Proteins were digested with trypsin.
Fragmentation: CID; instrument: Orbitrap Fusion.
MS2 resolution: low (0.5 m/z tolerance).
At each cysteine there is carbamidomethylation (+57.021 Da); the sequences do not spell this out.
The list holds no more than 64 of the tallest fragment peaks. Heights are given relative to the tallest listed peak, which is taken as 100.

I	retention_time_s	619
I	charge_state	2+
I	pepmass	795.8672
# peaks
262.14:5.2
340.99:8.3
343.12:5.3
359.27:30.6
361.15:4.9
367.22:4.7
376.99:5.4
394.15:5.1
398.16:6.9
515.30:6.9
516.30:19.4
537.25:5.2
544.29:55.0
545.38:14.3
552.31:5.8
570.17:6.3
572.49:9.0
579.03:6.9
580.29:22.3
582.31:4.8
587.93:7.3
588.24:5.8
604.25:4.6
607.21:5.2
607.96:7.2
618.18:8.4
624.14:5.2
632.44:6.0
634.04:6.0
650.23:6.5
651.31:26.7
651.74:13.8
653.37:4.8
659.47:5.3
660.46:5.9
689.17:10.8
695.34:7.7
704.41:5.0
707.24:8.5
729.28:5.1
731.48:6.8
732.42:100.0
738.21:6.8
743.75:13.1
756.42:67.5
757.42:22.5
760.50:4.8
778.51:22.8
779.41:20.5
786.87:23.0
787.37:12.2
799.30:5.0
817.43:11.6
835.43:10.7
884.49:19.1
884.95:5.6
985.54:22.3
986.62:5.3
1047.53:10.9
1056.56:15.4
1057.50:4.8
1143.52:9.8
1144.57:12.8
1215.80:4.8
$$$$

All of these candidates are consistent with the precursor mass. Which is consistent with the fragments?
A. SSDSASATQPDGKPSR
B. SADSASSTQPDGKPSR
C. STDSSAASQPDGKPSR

A
How many b and y ions does each candidate match? 16 for A, 13 for B and 9 for C.

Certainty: 0.99
Peak annotations:
y7: 756.42
y5: 544.29
y3: 359.27
y13++: 651.31
precursor-H2O++: 786.87
y7 13C: 757.42
y9: 985.54
y8: 884.49
y10: 1056.56
y5 13C: 545.38
b9-H2O: 817.43
b11: 1047.53
b9: 835.43
y11: 1143.52
y11++: 572.49
b8: 707.24
b7-H2O: 588.24
y6: 659.47
y9 13C: 986.62
y10 13C: 1057.50